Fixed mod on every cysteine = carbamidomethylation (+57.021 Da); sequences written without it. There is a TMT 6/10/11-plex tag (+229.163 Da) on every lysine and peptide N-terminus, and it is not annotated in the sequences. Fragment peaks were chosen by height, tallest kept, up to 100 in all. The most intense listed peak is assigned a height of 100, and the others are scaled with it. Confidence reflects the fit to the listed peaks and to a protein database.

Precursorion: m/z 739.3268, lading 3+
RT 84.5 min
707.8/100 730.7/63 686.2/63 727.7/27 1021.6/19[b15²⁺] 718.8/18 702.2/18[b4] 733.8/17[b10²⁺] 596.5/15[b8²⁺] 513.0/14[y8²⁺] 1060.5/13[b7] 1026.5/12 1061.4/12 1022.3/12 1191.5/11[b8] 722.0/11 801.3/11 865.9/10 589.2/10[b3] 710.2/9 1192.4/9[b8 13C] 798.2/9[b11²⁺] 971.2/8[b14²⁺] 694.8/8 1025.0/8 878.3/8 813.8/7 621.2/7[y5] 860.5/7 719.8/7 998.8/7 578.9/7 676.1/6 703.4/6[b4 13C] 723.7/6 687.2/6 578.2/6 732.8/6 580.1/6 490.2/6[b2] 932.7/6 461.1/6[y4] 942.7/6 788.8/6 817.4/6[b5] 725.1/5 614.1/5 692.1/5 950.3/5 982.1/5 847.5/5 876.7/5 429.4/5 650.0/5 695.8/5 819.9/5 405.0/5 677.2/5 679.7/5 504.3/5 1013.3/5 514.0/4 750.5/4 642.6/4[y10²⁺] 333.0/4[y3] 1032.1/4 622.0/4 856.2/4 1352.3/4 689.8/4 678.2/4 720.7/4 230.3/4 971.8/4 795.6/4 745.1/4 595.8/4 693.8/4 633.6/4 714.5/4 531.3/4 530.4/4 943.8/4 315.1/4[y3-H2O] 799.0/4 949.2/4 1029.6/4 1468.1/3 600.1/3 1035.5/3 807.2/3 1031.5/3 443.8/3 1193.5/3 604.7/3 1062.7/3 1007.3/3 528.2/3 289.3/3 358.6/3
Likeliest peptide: PYVLDDQMCDECQGTR
Match confidence: 99%
PTMs: only the fixed ones; Calculated mass: 2214.9547 Da; Error: +1.8 ppm; Explained intensity: 22%; Bond coverage: 13 of 15; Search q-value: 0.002; Residues whose order the peaks leave open: P1-Y2, C9-D10

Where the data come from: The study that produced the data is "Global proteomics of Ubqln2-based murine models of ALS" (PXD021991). Species listed for the study: Homo sapiens and Mus musculus. Recorded for this sample: material: hippocampus; tmt channels: Ubqln2 knockout and wild type littermates mixed; method: TMT10-plex SPS-MS3, Orbitrap Fusion; fraction: 9. The digestion used trypsin. How were the ions fragmented? By CID. The fragment scans are low resolution (about ±0.5 m/z).